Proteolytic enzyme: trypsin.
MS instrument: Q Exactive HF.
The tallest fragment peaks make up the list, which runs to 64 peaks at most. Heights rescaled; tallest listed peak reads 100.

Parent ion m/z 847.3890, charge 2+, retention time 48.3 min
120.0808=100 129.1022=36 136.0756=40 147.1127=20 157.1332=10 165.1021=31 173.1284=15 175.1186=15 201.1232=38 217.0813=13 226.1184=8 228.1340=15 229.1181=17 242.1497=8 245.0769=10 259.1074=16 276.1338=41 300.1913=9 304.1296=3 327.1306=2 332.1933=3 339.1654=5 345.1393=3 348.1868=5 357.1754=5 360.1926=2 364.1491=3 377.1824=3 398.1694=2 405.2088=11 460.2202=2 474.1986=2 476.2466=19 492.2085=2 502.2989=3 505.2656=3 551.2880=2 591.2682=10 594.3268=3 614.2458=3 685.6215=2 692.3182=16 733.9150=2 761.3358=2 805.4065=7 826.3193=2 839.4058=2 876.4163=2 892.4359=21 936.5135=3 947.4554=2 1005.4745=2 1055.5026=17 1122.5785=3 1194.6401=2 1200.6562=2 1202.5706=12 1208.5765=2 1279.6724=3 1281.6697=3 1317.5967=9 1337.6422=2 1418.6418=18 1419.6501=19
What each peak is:
m/z 147.1127: y1 +K
m/z 348.1868: y3 +SN
m/z 405.2088: y4 +G
m/z 476.2466: y5 +A
m/z 591.2682: y6 +D
m/z 692.3182: y7 +T
m/z 805.4065: y8 +L
m/z 892.4359: y9 +S
m/z 1055.5026: y10 +Y
m/z 1202.5706: y11 +F
m/z 1317.5967: y12 +D
m/z 1418.6418: y13 +T
m/z 276.1338: b2 +FQ
m/z 377.1824: b3 +T
m/z 492.2085: b4 +D
m/z 129.1022: y1-H2O
m/z 259.1074: b2-NH3
m/z 474.1986: b4-H2O
m/z 173.1284: int(SL-CO)
m/z 201.1232: int(SL)
m/z 217.0813: int(TD)
m/z 327.1306: int(QTD-H2O)
m/z 345.1393: int(QTD)
m/z 364.1491: int(TDF)
m/z 398.1694: int(FYS)
m/z 120.0808: immonium F
m/z 136.0756: immonium Y
m/z 1419.6501: y13 13C
Top candidate: FQTDFYSLTDAGSNK 0.50 / FQTDFYSITDAGSNK 0.50
The I/L forms fit the peaks equally well.